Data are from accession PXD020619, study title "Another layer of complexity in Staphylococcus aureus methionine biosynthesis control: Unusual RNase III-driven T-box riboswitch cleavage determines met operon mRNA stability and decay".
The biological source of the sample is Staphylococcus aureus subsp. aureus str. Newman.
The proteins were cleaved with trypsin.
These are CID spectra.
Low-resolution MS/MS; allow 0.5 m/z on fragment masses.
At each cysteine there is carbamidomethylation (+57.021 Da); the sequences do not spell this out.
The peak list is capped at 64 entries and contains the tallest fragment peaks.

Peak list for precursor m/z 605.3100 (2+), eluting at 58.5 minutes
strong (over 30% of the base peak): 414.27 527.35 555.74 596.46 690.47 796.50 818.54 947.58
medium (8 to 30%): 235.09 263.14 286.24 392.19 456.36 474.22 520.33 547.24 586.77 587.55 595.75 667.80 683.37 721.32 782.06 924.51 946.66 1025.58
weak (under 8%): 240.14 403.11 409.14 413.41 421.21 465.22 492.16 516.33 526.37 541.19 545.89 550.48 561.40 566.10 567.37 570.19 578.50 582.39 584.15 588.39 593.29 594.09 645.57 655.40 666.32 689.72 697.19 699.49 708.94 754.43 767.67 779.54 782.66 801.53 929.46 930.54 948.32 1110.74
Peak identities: 947.58 -> y7, 690.47 -> y5, 527.35 -> y4, 818.54 -> y6, 414.27 -> y3, 596.46 -> precursor-H2O++, 555.74 -> y8++, 796.50 -> b6, 683.37 -> b5, 263.14 -> b2, 235.09 -> a2, 474.22 -> y7++, 520.33 -> b4, 924.51 -> b7, 392.19 -> b3, 286.24 -> y2, 1025.58 -> b8, 930.54 -> y7-NH3, 929.46 -> y7-H2O, 1110.74 -> y8, 666.32 -> b5-NH3, 655.40 -> a5, 801.53 -> y6-NH3
Candidates:
#1 VYEQYIQTR[Label:13C(6)15N(4)]: near certain, 99%
Share of listed intensity explained: 68%
Bond coverage: 8 of 8
Species: Staphylococcus aureus
Order not fixed by the main ion series: none